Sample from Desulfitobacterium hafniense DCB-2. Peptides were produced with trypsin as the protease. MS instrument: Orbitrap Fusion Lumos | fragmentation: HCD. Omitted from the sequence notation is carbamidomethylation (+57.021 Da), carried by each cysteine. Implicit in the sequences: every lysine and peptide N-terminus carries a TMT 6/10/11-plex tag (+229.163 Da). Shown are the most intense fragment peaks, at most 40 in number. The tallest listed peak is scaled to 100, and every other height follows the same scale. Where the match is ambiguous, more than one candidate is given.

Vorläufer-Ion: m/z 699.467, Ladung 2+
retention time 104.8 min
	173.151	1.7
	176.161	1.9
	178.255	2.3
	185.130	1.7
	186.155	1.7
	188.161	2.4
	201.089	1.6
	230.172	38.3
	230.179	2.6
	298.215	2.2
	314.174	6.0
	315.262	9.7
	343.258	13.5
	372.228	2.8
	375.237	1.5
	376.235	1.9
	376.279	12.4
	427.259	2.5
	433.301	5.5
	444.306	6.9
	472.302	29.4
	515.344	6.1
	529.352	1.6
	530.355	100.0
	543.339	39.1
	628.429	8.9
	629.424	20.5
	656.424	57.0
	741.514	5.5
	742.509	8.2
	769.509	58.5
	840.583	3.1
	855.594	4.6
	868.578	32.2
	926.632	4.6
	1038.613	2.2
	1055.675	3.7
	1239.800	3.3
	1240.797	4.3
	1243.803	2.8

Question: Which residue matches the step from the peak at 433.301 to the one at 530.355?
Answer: The interval measures 97.054 and matches proline (P), residue mass 97.053.

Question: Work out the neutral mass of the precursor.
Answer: It is 1396.919 Da, since (m/z − 1.00728) × 2 gives that value.

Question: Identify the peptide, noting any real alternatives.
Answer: {"LEALLVPGK": "secure"}

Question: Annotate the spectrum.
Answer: 376.28 (y1) | 433.30 (y2) | 530.36 (y3) | 629.42 (y4) | 742.51 (y5) | 855.59 (y6) | 926.63 (y7) | 1055.68 (y8) | 343.26 (b1) | 472.30 (b2) | 543.34 (b3) | 656.42 (b4) | 769.51 (b5) | 868.58 (b6) | 315.26 (a1) | 444.31 (a2) | 515.34 (a3) | 628.43 (a4) | 741.51 (a5) | 840.58 (a6) | 185.13 (AL internal) | 201.09 (EA internal) | 298.22 (ALL internal) | 314.17 (EAL internal) | 427.26 (EALL internal) | 230.17 (whole tag)